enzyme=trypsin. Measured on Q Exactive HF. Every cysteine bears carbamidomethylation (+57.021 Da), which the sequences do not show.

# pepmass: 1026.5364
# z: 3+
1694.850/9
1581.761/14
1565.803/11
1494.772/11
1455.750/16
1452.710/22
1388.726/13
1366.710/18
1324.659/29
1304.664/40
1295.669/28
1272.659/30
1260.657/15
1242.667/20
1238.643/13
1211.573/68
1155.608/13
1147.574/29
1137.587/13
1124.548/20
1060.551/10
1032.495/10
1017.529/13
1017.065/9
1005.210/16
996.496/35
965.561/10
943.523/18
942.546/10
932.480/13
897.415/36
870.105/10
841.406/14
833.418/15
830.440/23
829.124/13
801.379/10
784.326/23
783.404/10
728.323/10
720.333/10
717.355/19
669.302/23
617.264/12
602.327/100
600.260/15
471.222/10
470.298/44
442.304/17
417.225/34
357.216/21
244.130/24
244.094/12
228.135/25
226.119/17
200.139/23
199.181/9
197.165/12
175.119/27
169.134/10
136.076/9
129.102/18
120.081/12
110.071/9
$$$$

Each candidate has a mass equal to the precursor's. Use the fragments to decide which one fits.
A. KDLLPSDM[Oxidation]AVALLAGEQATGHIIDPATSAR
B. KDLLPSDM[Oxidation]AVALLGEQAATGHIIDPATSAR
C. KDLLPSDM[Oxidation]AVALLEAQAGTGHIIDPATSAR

Answer: C, KDLLPSDM[Oxidation]AVALLEAQAGTGHIIDPATSAR. Matching b and y ions: 12 for A, 12 for B and 17 for C.

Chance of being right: 99%
Labelled peaks:
* 175.119 = y1
* 602.327 = y6
* 717.355 = y7
* 830.440 = y8
* 943.523 = y9
* 1137.587 = y11
* 1238.643 = y12
* 1295.669 = y13
* 1366.710 = y14
* 1494.772 = y15
* 1565.803 = y16
* 783.404 = y16++
* 1694.850 = y17
* 1304.664 = y26++
* 244.130 = b2
* 357.216 = b3
* 470.298 = b4
* 1272.659 = y26-CH4SO++
* 226.119 = b2-H2O
* 442.304 = a4
* 1005.210 = parent-CH4SO+++
* 617.264 = int(PSDM[Oxidation]AV)
* 110.071 = immonium H